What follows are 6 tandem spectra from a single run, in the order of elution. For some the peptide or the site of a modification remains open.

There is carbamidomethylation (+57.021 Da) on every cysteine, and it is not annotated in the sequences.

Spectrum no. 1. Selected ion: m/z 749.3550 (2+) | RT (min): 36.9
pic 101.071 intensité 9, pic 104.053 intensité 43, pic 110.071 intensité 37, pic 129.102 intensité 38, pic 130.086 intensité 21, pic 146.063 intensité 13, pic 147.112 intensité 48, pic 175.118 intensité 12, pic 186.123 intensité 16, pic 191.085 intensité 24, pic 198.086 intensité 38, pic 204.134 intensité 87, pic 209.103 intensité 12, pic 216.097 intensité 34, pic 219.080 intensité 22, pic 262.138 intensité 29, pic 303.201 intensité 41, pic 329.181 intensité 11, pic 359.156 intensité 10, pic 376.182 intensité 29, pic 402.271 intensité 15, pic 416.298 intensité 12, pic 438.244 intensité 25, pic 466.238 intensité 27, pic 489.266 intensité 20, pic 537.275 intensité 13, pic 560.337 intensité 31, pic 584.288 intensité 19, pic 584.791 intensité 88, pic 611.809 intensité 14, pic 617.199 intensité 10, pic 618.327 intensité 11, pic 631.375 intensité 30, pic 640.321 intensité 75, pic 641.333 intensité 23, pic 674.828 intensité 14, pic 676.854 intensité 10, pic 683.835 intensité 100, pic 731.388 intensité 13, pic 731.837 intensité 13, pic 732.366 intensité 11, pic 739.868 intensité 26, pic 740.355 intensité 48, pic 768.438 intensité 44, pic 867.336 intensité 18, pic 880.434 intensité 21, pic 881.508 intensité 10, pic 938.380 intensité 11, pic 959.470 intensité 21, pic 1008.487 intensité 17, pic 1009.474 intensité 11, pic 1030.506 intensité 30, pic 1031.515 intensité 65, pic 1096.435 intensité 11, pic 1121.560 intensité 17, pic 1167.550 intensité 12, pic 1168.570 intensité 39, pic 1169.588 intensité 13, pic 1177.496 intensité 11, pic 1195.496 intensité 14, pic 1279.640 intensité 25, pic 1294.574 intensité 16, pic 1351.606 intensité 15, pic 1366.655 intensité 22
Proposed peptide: no reliable match
Observed mass: 1496.695 Da

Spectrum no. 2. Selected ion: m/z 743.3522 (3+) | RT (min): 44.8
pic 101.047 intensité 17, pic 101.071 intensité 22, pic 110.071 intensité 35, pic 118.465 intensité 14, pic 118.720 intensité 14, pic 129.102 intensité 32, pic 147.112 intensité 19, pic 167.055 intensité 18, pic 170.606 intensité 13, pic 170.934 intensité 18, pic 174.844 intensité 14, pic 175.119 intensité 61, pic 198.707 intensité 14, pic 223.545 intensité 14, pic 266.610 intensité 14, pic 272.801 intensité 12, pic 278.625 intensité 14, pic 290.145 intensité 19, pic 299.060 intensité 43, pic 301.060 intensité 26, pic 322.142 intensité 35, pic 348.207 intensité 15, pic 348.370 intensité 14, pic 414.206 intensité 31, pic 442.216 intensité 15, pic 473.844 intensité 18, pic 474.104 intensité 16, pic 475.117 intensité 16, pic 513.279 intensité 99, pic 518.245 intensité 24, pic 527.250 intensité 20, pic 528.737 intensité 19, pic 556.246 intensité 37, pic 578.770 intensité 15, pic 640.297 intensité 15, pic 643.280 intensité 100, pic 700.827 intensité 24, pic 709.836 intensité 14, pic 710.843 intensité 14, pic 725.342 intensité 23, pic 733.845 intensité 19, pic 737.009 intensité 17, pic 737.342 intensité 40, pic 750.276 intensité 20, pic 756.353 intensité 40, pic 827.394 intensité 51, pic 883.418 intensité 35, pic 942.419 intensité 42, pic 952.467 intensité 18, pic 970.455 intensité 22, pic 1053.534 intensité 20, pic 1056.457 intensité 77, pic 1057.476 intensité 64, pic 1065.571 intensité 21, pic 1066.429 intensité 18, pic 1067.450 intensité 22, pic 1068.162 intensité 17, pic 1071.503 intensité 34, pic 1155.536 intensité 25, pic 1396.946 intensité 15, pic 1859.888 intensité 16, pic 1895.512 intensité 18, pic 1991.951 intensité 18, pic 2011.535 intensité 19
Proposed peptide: RQEVPSEGSTVNDAISHEDR isolated at M+2 (99%)
Modifications: none; Calculated monoisotopic mass: 2225.0309 Da; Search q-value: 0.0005; Species: Marchantia polymorpha; Observed mass: 2227.035 Da (M+2 peak)
Marked peaks: {"643.280": "y(5)", "513.279": "b(4)", "1056.457": "y(9)", "175.119": "y(1)", "827.394": "y(7)", "942.419": "y(8)", "737.342": "p-NH3³⁺ isotope", "756.353": "y(6)", "556.246": "y(4)", "322.142": "y(5)²⁺", "883.418": "b(8)", "110.071": "imm H", "1071.503": "b(10)", "414.206": "b(3)", "1155.536": "y(10)", "700.827": "y(13)²⁺", "970.455": "b(9)", "101.071": "imm Q", "527.250": "b(10)-H2O²⁺", "290.145": "y(2)", "528.737": "y(9)²⁺", "737.009": "p-NH3³⁺", "442.216": "b(8)²⁺", "278.625": "y(4)²⁺"}

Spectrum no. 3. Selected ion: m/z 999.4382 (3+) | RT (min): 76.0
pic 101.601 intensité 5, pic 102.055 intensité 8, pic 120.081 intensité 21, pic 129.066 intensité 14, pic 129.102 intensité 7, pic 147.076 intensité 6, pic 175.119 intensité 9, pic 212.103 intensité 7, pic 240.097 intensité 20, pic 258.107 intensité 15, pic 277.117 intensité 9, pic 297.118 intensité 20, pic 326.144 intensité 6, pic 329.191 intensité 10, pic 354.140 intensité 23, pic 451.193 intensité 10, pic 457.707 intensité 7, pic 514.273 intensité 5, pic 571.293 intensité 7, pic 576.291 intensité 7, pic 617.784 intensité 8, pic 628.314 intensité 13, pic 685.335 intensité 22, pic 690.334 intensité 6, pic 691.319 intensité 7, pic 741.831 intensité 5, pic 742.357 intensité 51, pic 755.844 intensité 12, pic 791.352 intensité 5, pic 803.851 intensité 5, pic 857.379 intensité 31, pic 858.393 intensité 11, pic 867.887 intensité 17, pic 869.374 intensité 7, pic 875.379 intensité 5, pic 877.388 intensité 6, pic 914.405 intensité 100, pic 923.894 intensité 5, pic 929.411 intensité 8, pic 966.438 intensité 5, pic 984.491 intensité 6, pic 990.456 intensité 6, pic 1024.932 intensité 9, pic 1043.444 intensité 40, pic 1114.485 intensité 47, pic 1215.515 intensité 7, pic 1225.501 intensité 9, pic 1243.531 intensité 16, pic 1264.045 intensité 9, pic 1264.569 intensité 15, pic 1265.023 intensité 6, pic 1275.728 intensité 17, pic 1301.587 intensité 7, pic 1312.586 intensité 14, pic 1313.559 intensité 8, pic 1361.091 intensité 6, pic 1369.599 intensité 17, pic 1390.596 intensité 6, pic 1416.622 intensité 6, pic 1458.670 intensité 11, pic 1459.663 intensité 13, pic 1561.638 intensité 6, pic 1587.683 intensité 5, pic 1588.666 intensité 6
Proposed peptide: EQGGPPPFHPGAFDGNFEAEGN(deam)GGGGGGAGPR isolated at M+1 (90%)
Modifications: deamidation on N22; Calculated monoisotopic mass: 2994.2917 Da; Observed mass: 2995.293 Da (M+1 peak)
Marked peaks: {"914.405": "y(12)", "742.357": "y(10)", "1114.485": "y(14)", "1043.444": "y(13)", "857.379": "y(11)", "354.140": "b(4)-H2O", "685.335": "y(9)", "120.081": "imm F", "240.097": "b(2)-H2O", "297.118": "b(3)-H2O", "1369.599": "y(30)²⁺", "867.887": "b(17)-H2O²⁺", "1243.531": "y(15)", "258.107": "b(2)", "1312.586": "y(28)²⁺", "129.066": "int. GA", "628.314": "y(8)", "329.191": "y(3)", "451.193": "b(5)-H2O", "1024.932": "y(23)²⁺", "175.119": "y(1)", "1264.045": "y(27)²⁺", "277.117": "int. FE", "1225.501": "y(15)-H2O", "929.411": "b(9)-H2O", "102.055": "a(1)", "571.293": "y(7)", "576.291": "int. PPPFH", "212.103": "int. GGP", "1215.515": "y(26)²⁺", "457.707": "y(12)²⁺", "1301.587": "b(13)-H2O", "1361.091": "y(30)-NH3²⁺", "1588.666": "b(16)-NH3", "1390.596": "y(16)", "1561.638": "y(18)", "1416.622": "b(14)-H2O", "514.273": "y(6)", "1587.683": "b(16)-H2O"}

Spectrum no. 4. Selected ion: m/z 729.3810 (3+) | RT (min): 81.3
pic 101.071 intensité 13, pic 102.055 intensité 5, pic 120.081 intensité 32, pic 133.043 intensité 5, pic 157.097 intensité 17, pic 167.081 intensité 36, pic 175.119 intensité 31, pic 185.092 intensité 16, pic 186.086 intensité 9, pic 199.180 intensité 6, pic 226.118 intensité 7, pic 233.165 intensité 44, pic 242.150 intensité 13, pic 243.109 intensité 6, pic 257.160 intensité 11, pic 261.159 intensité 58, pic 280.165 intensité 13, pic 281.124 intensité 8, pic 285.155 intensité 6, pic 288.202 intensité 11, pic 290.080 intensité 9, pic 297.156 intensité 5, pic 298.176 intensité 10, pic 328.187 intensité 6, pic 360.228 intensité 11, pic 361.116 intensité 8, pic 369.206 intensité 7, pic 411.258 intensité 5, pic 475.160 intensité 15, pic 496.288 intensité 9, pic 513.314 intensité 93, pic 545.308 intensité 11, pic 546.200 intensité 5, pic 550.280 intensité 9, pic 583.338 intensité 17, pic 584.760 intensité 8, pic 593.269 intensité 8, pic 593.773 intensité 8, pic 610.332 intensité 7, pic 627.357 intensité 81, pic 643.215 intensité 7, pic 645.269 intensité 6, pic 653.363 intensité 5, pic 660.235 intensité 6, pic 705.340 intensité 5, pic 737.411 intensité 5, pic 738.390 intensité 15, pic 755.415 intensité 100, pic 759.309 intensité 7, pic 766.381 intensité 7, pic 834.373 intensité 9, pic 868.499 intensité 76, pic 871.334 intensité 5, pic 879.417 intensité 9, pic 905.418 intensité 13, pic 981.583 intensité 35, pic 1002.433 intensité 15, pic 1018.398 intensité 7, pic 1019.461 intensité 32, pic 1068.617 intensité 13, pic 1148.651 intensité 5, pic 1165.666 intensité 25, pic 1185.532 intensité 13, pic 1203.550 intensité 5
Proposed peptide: LFVGQCEANPSLLQNPQLR isolated at M+2 (99%)
Modifications: only the fixed ones; Calculated monoisotopic mass: 2183.1157 Da; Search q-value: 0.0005; Observed mass: 2185.121 Da (M+2 peak)
Marked peaks: {"755.415": "y(6)", "513.314": "y(4)", "627.357": "y(5)", "868.499": "y(7)", "261.159": "b(2)", "233.165": "a(2)", "167.081": "int. PS-H2O", "981.583": "y(8)", "1019.461": "b(9)", "120.081": "imm F", "175.119": "y(1)", "1165.666": "y(10)", "157.097": "int. VG", "583.338": "y(10)²⁺", "185.092": "int. PS", "738.390": "y(6)-NH3", "1002.433": "b(9)-NH3", "475.160": "int. GQCE", "242.150": "int. LQ", "905.418": "b(8)", "101.071": "imm Q", "1068.617": "y(9)", "1185.532": "b(11)-H2O", "280.165": "int. PSL-H2O", "360.228": "b(3)", "545.308": "b(5)", "257.160": "y(4)²⁺", "288.202": "y(2)", "298.176": "int. PSL", "834.373": "b(7)", "290.080": "int. CE", "496.288": "y(4)-NH3", "186.086": "int. GQ", "361.116": "int. CEA", "226.118": "int. PQ", "610.332": "y(5)-NH3", "285.155": "int. VGQ", "243.109": "int. QN", "705.340": "b(6)", "1203.550": "b(11)", "653.363": "int. PSLLQN", "1148.651": "y(10)-NH3", "133.043": "imm C(cam)", "102.055": "imm E", "411.258": "int. PSLL"}

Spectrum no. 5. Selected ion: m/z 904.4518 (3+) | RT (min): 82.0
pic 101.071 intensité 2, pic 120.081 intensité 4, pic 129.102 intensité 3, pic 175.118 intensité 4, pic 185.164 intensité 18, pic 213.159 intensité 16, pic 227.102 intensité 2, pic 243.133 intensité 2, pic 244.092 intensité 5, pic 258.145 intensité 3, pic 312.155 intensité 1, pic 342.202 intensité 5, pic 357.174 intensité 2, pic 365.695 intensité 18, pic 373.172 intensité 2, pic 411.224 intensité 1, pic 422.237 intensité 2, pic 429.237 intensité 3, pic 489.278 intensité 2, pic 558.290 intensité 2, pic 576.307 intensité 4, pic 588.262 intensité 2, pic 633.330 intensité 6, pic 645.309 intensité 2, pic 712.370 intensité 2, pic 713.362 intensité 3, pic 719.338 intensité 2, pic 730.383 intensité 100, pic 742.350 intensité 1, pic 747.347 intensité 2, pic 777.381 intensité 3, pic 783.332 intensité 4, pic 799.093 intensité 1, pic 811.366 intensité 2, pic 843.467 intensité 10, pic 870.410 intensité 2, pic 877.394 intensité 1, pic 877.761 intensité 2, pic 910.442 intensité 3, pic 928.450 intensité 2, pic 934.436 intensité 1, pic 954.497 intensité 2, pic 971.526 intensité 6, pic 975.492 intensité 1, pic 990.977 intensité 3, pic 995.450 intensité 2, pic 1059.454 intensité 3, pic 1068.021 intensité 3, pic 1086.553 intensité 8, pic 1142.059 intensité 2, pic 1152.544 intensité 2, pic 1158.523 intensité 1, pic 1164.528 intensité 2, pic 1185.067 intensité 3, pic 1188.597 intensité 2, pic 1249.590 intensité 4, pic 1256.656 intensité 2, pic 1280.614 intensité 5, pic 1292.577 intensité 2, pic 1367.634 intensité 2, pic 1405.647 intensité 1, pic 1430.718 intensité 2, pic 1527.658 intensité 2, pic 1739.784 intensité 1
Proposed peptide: VLESFADDKFQSSGLDQLPGSSNLR isolated at M+1 (99%)
Modifications: none; Calculated monoisotopic mass: 2709.3246 Da; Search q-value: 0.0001; Observed mass: 2710.334 Da (M+1 peak)
Marked peaks: {"730.383": "y(7)", "365.695": "y(7)²⁺", "185.164": "a(2)", "213.159": "b(2)", "843.467": "y(8)", "1086.553": "y(10)", "633.330": "y(6)", "971.526": "y(9)", "1280.614": "b(11)", "342.202": "b(3)", "244.092": "int. DQ", "175.118": "y(1)", "120.081": "imm F", "576.307": "b(5)", "1249.590": "y(23)²⁺", "1185.067": "y(22)²⁺", "713.362": "y(7)-NH3", "258.145": "int. SGL", "429.237": "b(4)", "1068.021": "b(20)²⁺", "990.977": "b(18)²⁺", "243.133": "int. LE", "101.071": "imm Q", "870.410": "b(16)²⁺", "954.497": "y(9)-NH3", "1430.718": "y(14)", "1256.656": "y(12)", "747.347": "b(14)-H2O²⁺", "1152.544": "b(10)", "357.174": "int. LDQ", "558.290": "b(5)-H2O", "1367.634": "b(12)", "712.370": "y(7)-H2O", "489.278": "y(4)", "422.237": "y(8)²⁺", "373.172": "int. SGLD", "411.224": "b(4)-H2O", "934.436": "b(17)²⁺", "877.394": "b(8)"}

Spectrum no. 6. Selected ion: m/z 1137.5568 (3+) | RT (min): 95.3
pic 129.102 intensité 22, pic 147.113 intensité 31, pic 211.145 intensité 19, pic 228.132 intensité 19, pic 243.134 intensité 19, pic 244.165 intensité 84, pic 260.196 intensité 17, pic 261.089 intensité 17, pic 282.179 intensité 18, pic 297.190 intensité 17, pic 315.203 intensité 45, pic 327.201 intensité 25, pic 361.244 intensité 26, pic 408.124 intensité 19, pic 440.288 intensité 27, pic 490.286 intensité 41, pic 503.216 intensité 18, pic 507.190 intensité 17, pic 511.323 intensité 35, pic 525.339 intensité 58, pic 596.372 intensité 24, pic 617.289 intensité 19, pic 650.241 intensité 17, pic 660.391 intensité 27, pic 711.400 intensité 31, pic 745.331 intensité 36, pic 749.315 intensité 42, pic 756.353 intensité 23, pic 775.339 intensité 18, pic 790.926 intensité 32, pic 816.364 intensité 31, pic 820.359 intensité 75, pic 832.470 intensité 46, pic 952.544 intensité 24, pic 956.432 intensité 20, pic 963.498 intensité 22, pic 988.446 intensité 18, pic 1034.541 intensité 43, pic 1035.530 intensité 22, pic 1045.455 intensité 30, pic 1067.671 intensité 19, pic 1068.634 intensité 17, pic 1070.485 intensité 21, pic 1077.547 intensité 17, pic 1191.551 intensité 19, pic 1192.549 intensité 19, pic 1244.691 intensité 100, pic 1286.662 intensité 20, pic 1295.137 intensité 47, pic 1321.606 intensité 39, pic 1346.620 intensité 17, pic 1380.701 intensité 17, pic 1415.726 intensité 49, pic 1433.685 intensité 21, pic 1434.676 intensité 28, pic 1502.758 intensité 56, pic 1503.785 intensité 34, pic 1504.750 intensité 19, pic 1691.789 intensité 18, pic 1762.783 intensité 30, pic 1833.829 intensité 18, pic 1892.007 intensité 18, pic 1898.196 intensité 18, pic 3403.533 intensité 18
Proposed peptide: EIMEM(ox)VAPAGPMYQAGTLSGN(deam)PLAMTAGIETLK isolated at M+1 (50%) or EIMEM(ox)VAPAGPMYQAGTLSGNPLAMTAGIETLK isolated at M+2 (35%)
Species: Marchantia polymorpha; Observed mass: 3409.649 Da (M+1 peak)
Marked peaks (first sequence): {"1244.691": "y(12)", "820.359": "b(7)", "832.470": "y(8)", "1034.541": "y(10)", "749.315": "b(6)", "490.286": "y(4)", "1503.785": "y(15)", "147.113": "y(1)", "1045.455": "b(10)", "660.391": "y(6)", "361.244": "y(3)", "756.353": "b(7)-CH4SO", "129.102": "y(1)-H2O", "1286.662": "y(26)-H2O²⁺", "408.124": "int. MEM(ox)", "243.134": "b(2)", "503.216": "b(4)", "988.446": "b(9)", "282.179": "int. PLA", "507.190": "int. MEM(ox)V", "650.241": "b(5)", "260.196": "y(2)", "1380.701": "y(28)²⁺"}

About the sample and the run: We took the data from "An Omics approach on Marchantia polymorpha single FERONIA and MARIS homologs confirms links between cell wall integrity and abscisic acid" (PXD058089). Sample source (organism): Marchantia polymorpha. The protein sample was treated with trypsin for digestion. Spectra were acquired by HCD fragmentation; the instrument was Q Exactive Plus.